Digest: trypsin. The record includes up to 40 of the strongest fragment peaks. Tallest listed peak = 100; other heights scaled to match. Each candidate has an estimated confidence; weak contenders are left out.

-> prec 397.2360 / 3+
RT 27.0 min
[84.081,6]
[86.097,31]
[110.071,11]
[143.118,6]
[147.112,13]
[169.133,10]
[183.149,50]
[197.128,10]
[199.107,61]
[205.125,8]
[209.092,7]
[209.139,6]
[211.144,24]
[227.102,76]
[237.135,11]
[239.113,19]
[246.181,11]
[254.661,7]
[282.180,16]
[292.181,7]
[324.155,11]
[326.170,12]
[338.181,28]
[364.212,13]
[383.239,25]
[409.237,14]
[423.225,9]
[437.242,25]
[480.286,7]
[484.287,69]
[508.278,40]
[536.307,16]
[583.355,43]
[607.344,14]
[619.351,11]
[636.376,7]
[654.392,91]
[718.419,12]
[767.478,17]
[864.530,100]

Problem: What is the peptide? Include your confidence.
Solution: VPEPIAVTHVK
Estimated probability: 99%

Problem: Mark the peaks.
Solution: 84.081 imm(K-NH3), 86.097 imm(L/I), 110.071 imm(H), 147.112 y1, 169.133 a2, 183.149 int(PI-CO), 197.128 b2, 199.107 int(PE-CO), 209.092 int(PE-H2O), 209.139 int(HV-CO), 211.144 int(PI), 227.102 int(PE), 237.135 int(HV), 239.113 int(TH), 246.181 y2, 282.180 int(PIA), 292.181 y5++, 324.155 int(PEP), 326.170 b3, 338.181 int(VTH), 364.212 y10+++, 383.239 y3, 423.225 b4, 437.242 int(PEPI), 484.287 y4, 508.278 int(PEPIA), 536.307 b5, 583.355 y5, 607.344 b6, 619.351 int(PIAVTH), 636.376 y6-H2O, 654.392 y6, 767.478 y7, 864.530 y8